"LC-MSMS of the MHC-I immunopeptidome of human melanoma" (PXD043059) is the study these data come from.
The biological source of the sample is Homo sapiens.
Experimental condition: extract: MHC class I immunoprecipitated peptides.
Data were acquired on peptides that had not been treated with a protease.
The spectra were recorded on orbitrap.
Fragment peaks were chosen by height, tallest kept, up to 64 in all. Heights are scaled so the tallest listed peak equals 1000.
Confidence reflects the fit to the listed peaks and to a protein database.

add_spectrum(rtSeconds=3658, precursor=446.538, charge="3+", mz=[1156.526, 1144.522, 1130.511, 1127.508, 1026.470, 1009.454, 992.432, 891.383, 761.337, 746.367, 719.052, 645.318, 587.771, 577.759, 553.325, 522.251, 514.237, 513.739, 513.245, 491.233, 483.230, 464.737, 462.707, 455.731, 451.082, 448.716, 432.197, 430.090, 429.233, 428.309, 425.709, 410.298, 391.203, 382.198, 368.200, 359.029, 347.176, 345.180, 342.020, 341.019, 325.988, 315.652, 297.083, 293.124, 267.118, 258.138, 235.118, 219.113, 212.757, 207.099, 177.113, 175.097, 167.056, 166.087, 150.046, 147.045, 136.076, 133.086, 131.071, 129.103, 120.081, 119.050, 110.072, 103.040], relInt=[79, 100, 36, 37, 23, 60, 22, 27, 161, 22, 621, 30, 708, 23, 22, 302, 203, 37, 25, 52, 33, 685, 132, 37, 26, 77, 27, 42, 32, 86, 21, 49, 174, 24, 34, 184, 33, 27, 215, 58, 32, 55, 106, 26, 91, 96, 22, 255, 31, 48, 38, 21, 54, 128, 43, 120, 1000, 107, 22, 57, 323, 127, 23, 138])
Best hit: YMDSRRDFTF, 99%
Modifications: none
Formula: C59H84N16O18S
Share of listed intensity explained: 48%
Protein match: Lysosomal alpha-glucosidase (GAA, P10253)
Protein positions: 407-416
Organism: Homo sapiens
Measured neutral mass: 1336.592 Da
Matched peaks: 120.081 immonium F; 136.076 immonium Y; 166.087 y1; 267.118 a2; 455.731 y7-H2O²⁺; 462.707 b7²⁺; 464.737 y7²⁺; 513.245 y8-H2O²⁺; 513.739 y8-NH3²⁺; 522.251 y8²⁺; 577.759 b9-H2O²⁺; 587.771 y9²⁺; 1026.470 y8-NH3; 1156.526 y9-H2O